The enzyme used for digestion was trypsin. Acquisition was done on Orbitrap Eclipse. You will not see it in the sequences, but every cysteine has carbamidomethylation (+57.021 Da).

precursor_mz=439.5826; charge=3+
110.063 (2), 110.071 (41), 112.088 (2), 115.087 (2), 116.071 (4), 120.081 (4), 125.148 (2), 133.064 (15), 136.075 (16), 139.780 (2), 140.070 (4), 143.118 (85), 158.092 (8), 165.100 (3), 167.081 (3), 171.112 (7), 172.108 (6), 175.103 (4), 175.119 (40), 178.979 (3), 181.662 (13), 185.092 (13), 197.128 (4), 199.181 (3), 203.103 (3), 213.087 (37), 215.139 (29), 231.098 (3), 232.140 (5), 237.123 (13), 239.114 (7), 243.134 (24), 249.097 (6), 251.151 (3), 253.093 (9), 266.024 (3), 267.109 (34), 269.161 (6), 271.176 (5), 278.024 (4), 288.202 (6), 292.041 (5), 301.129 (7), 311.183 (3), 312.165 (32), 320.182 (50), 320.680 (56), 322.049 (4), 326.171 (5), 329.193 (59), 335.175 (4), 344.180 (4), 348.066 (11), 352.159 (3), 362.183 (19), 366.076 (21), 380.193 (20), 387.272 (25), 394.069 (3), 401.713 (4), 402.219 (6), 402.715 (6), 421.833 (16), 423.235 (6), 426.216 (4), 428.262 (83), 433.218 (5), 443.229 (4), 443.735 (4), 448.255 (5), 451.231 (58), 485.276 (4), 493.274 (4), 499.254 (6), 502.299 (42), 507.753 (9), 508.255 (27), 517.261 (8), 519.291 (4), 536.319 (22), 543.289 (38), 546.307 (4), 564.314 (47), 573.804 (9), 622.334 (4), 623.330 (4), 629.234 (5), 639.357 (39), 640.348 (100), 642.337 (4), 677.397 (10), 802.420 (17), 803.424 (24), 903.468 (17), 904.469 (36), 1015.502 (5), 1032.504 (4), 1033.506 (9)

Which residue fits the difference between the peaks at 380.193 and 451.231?
The two peaks differ by 71.038; this matches alanine (A), residue mass 71.037.

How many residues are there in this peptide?
The peptide is 12 residues long.

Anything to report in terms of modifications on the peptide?
Modifications to report: none.

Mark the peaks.
175.119 is y1+ +R, 232.140 is y2+ +G, 329.193 is y3+ +P, 165.100 is y3++, 428.262 is y4+ +V, 543.289 is y5+ +D, 640.348 is y6+ +P, 267.109 is b2+ +HE, 380.193 is b3+ +L, 451.231 is b4+ +A, 564.314 is b5+ +L, 677.397 is b6+ +L, 158.092 is y1-NH3+, 311.183 is y3-H2O+, 312.165 is y3-NH3+, 622.334 is y6-H2O+, 249.097 is b2-H2O+, 362.183 is b3-H2O+, 433.218 is b4-H2O+, 546.307 is b5-H2O+, 239.114 is a2+, 423.235 is a4+, 536.319 is a5+, 185.092 is int(PD-CO), 197.128 is int(VP), 213.087 is int(PD), 215.139 is int(EL-CO), 243.134 is int(EL), 326.171 is int(LPD), 110.071 is immonium H, 112.088 is immonium R-NH3

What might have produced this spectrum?
HELALLPDVPGR - very strong
Likely interfering peptide: GLLETYHDVLR, charge 3, m/z 439.24; its peaks: 171.112 is b2+, 288.202 is y2+, 387.272 is y3+, 502.299 is y4+, 639.357 is y5+, 802.420 is y6+, 903.468 is y7+